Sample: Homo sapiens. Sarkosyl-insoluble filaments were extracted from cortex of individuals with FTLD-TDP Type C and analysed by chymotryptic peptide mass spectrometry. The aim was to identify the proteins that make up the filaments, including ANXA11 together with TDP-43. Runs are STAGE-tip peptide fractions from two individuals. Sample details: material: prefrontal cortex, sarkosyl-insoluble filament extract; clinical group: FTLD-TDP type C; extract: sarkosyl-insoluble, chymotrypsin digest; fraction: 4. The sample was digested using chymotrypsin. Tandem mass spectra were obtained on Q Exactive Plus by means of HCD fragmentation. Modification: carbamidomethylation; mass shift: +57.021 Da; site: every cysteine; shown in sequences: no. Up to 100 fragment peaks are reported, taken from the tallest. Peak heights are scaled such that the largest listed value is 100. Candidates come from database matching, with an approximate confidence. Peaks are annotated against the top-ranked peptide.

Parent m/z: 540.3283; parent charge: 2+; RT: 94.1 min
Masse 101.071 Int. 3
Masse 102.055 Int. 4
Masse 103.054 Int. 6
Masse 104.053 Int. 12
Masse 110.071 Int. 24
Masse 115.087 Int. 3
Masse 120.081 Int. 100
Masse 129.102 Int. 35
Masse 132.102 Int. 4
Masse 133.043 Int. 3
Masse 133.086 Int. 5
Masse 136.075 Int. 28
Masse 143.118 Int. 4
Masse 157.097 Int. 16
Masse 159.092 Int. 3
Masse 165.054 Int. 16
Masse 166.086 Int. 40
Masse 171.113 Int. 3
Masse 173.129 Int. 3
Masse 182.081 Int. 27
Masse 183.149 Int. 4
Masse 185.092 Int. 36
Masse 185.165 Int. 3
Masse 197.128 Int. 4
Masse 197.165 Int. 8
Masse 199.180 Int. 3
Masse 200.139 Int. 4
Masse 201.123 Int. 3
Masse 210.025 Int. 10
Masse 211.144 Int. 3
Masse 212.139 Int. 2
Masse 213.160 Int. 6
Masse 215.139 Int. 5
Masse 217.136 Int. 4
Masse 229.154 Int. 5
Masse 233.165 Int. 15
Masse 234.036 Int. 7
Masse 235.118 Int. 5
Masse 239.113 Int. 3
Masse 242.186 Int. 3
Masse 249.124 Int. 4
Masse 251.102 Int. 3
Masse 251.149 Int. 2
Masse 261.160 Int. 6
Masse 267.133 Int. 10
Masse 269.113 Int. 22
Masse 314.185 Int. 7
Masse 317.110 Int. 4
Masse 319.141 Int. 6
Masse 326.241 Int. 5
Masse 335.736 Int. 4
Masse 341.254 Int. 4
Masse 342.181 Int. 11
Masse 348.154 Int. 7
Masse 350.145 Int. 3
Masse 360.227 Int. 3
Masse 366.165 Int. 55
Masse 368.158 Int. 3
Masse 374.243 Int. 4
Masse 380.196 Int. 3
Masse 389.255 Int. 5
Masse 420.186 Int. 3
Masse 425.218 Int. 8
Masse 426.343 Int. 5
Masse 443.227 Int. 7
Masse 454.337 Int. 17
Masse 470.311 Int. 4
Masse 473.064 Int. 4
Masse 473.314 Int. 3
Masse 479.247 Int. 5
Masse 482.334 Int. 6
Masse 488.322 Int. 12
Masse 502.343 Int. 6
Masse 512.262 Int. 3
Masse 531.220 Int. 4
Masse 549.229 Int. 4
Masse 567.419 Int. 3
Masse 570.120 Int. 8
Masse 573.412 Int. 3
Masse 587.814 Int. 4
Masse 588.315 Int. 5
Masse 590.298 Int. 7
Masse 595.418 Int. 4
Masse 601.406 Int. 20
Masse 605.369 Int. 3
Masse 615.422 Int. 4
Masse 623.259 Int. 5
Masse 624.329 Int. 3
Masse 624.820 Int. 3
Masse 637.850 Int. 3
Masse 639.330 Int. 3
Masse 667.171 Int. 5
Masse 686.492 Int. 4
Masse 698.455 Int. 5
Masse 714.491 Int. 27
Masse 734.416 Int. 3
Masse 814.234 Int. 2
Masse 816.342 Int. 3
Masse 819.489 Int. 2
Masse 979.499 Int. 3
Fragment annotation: 182.08 (y1 +Y) | 269.11 (y2 +S) | 366.17 (y3 +P) | 479.25 (y4 +I) | 819.49 (y7 +KVL) | 261.16 (b2 +FL) | 389.26 (b3 +K) | 488.32 (b4 +V) | 601.41 (b5 +L) | 714.49 (b6 +I) | 251.10 (y2-H2O) | 348.15 (y3-H2O) | 470.31 (b4-H2O) | 233.17 (a2) | 573.41 (a5) | 686.49 (a6) | 326.24 (internal VLI) | 341.25 (internal LKV) | 454.34 (internal LKVL) | 120.08 (F immonium) | 136.08 (Y immonium)
Peptide candidates:
1. FLKVLIPSY (0.99)
Chemical formula: C55H86N10O12
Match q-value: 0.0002
Measured neutral mass: 1078.642 Da
Residues whose order the peaks leave open: F1-L2